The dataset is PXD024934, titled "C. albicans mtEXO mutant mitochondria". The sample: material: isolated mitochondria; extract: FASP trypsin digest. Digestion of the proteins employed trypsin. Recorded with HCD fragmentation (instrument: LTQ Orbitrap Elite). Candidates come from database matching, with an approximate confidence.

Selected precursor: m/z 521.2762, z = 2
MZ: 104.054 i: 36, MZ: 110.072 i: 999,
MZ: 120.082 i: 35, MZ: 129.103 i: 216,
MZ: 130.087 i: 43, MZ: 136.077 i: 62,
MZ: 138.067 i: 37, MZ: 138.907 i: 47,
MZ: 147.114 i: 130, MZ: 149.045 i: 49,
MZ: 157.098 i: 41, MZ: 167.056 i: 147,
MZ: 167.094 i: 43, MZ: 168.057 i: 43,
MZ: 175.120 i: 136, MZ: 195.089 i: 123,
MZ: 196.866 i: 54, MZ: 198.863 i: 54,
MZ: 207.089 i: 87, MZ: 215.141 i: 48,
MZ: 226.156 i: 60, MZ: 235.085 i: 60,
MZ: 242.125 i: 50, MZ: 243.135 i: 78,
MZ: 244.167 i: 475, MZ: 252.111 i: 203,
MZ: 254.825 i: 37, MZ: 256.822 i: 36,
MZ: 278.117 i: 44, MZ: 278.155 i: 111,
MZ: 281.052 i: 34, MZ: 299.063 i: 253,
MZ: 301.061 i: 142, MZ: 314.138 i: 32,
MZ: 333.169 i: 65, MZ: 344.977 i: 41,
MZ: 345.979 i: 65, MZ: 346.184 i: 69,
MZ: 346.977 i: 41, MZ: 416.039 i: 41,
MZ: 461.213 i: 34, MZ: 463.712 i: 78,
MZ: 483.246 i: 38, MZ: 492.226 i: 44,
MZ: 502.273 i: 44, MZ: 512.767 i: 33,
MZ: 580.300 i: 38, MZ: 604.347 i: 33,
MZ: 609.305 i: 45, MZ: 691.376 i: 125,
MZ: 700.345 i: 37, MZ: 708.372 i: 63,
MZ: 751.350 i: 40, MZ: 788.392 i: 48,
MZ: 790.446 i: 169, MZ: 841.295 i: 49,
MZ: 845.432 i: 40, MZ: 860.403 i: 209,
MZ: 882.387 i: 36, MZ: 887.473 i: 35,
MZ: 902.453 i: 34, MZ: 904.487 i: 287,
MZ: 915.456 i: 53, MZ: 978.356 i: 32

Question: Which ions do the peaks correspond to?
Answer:
175.120: y(1) +R
604.347: y(5)
691.376: y(6) +S
790.446: y(7) +V
904.487: y(8) +N
252.111: b(2) +HN
887.473: y(8)-NH3
235.085: b(2)-NH3
333.169: b(3)-H2O
512.767: precursor-NH3++
110.072: imm H

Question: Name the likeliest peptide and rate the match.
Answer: HNVSTTINR (confidence 99%)